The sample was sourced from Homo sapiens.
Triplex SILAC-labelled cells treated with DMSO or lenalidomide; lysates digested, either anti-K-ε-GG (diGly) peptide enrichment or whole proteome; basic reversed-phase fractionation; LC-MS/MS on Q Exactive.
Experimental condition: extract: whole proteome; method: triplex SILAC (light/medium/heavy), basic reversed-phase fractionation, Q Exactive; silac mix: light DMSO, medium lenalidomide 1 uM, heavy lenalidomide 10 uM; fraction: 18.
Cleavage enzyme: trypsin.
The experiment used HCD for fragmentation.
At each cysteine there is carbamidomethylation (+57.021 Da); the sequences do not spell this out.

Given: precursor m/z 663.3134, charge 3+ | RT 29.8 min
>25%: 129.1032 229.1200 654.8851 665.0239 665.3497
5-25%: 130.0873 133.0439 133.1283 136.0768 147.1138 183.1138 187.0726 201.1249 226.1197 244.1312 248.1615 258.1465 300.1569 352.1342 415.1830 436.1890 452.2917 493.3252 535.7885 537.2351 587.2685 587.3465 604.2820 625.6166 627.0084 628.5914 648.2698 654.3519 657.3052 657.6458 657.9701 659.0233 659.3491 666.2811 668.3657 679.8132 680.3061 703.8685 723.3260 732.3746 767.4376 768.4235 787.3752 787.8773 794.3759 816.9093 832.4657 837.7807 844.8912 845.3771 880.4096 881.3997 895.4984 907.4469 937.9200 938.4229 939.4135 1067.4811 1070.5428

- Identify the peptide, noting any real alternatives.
    LDADKSYQCLKETCEK | 99%

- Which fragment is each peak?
  147.1138,y1
436.1890,y3
537.2351,y4
666.2811,y5
794.3759,y6
1067.4811,y8
679.8132,y10++
723.3260,y11++
787.3752,y12++
844.8912,y13++
880.4096,y14++
937.9200,y15++
625.6166,y15+++
229.1200,b2
300.1569,b3
415.1830,b4
129.1032,y1-H2O
130.0873,y1-NH3
258.1465,y2-H2O
648.2698,y5-H2O
201.1249,a2
657.3052,prec-H2O+++
133.0439,imm(C(cam))
136.0768,imm(Y)
657.6458,prec-H2O+++ isotope
787.8773,y12++ isotope
938.4229,y15++ isotope